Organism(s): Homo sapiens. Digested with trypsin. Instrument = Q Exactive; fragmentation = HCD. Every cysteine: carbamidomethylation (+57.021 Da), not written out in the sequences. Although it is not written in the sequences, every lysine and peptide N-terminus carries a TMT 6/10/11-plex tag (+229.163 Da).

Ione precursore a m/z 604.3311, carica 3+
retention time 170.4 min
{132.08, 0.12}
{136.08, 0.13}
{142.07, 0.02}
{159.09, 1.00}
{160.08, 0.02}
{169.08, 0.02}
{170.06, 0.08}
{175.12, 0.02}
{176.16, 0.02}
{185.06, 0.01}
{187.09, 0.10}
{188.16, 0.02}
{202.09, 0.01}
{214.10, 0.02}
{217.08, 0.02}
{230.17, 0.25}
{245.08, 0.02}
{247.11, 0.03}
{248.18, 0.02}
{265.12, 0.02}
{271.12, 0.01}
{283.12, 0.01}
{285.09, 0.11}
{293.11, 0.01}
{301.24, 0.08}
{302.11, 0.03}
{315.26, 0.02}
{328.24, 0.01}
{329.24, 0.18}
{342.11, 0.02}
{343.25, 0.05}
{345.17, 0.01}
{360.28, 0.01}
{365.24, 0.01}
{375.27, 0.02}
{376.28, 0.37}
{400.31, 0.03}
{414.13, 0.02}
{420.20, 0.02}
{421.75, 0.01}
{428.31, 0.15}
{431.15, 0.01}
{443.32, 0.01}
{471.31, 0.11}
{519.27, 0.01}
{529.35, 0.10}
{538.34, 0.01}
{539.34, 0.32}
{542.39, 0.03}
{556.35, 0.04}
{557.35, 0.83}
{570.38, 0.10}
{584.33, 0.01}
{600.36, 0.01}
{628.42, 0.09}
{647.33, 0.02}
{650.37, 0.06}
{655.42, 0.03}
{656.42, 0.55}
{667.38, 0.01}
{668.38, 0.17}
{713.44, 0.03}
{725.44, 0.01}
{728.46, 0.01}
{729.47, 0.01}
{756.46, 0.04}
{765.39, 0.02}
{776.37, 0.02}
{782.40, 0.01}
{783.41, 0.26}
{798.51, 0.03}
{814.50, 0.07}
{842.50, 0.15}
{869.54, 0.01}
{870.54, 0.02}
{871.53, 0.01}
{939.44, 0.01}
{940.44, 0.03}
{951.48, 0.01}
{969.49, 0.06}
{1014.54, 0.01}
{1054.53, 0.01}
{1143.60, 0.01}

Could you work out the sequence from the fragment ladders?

The precursor ion (m/z 604.3311, charge 3+) has a neutral mass of 1809.971 Da.

The y-ion series, read from the C-terminus, with a start of 19.018 (water plus a proton):
y1 376.28: +357.26 = K(+229.16)
y2 539.34: +163.06 = Y
y3 668.38: +129.04 = E
y4 783.41: +115.03 = D
y5 969.49: +186.08 = W
What remains between the final y ion and the whole peptide (MH+)? 841.49 = a gap of unknown composition

Beginning at a proton (1.007), read the b ions from the N-terminus:
b1 329.24: +328.23 = V with the terminal +229.16
b2 428.31: +99.07 = V
b3 557.35: +129.04 = E
b4 656.42: +99.07 = V
b5 842.50: +186.08 = W
b7 1143.60: +301.10 = a gap consistent with D + W
The gap from the last b ion to the whole peptide (MH+, less water) is 649.37, which corresponds to a gap of unknown composition

Assigned peptide VVEVWWDEYK, theoretical mass 1809.971 Da.

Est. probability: 0.99
Matched peaks: 136.08 immonium Y; 159.09 immonium W; 217.08 internal DE-28; 230.17 intact tag; 245.08 internal DE; 265.12 internal EY-28; 293.11 internal EY; 301.24 a1; 302.11 internal WD; 329.24 b1; 376.28 y1; 400.31 a2; 428.31 b2; 431.15 internal WDE; 529.35 a3; 539.34 y2; 557.35 b3; 628.42 a4; 650.37 y3-18; 656.42 b4; 668.38 y3; 765.39 y4-18; 783.41 y4; 814.50 a5; 842.50 b5; 951.48 y5-18; 969.49 y5; 1143.60 b7